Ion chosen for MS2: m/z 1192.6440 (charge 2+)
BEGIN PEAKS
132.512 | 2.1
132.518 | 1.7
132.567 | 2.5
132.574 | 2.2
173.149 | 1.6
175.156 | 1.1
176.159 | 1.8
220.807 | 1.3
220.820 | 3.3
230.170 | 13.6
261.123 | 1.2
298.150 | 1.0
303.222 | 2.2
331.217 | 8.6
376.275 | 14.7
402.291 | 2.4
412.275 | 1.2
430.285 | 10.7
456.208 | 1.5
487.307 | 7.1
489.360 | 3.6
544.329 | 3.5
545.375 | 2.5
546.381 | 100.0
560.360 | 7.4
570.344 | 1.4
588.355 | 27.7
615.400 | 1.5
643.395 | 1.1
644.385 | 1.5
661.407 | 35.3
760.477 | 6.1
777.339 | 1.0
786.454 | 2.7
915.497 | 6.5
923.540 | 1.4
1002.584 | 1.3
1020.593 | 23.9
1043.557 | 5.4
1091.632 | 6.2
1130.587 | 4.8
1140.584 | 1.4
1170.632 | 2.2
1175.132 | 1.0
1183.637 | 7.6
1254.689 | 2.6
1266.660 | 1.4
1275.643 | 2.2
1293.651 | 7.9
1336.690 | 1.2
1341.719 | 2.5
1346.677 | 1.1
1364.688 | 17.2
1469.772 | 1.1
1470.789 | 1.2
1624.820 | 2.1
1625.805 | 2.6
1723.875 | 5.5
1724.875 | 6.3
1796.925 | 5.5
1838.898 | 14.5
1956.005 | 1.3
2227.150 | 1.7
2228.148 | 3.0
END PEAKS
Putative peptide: [TMT6plex]-TVGTPTEQSYAPYVN[Deamidated]GLK[TMT6plex], probability 0.99
Explained intensity: 89%
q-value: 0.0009
Observed mass: 2383.273 Da
Residues whose order the peaks leave open: P5-T6
Annotated peaks:
- y1+ +K[TMT6plex], 376.275
- y2+ +L, 489.360
- y3+ +G, 546.381
- y4+ +N[Deamidated], 661.407
- y5+ +V, 760.477
- y6+ +Y, 923.540
- y7+ +P, 1020.593
- y8+ +A, 1091.632
- y9+ +Y, 1254.689
- y10+ +S, 1341.719
- y11+ +Q, 1469.772
- y14+ +PTE, 1796.925
- b1+ +[TMT6plex]-T, 331.217
- b2+ +V, 430.285
- b3+ +G, 487.307
- b4+ +T, 588.355
- b6+ +PT, 786.454
- b7+ +E, 915.497
- b8+ +Q, 1043.557
- b9+ +S, 1130.587
- b10+ +Y, 1293.651
- b11+ +A, 1364.688
- b14+ +PYV, 1723.875
- b15+ +N[Deamidated], 1838.898
- y4-H2O+, 643.395
- y4-NH3+, 644.385
- b2-H2O+, 412.275
- b4-H2O+, 570.344
- b10-H2O+, 1275.643
- b11-H2O+, 1346.677
- a1+, 303.222
- a2+, 402.291
- a4+, 560.360
- a11+, 1336.690
- prec-H2O++, 1183.637
- PY internal, 261.123
- PTEQ internal, 456.208
- cleaved tag, 230.170
- b14+ isotope, 1724.875

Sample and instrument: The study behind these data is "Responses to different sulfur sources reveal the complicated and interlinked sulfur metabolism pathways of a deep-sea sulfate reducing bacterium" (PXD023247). The sample was taken from Oceanidesulfovibrio marinus. Sample details: run type: fraction series; strain: CS1; material: cells. The digestion used trypsin. The spectra come from Q Exactive Plus, and fragmentation was by HCD.